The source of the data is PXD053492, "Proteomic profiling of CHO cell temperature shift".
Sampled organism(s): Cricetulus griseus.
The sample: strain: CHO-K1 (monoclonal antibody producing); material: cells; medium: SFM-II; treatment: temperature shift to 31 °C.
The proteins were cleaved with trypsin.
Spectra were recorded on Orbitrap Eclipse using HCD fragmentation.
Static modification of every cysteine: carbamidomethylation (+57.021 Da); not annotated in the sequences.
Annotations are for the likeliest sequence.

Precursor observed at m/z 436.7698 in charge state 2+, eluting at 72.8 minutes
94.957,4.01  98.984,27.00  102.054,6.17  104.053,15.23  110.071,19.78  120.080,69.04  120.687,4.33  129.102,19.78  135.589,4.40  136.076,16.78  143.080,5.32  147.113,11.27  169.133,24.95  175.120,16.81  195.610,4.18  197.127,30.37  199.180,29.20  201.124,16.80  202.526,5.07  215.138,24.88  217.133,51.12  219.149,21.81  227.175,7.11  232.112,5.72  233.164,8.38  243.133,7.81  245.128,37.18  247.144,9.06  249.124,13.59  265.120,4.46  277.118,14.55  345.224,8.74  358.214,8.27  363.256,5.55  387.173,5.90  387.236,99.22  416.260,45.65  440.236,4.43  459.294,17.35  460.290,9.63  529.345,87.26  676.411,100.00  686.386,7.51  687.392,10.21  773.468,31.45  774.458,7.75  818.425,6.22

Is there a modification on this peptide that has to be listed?
No modification to report.

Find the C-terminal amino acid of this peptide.
R = arginine.

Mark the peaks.
y(1) +R (175.12); y(3) +VA (345.22); y(4) +A (416.26); y(5) +L (529.35); y(6) +F (676.41); y(7) +P (773.47); y(7)++ (387.24); b(2) +VP (197.13); a(2) (169.13); internal-PF-CO (217.13); internal-PF (245.13); internal-PFL (358.21); F immonium (120.08)

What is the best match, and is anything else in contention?
1. VPFLAVAR [near certain, 99%]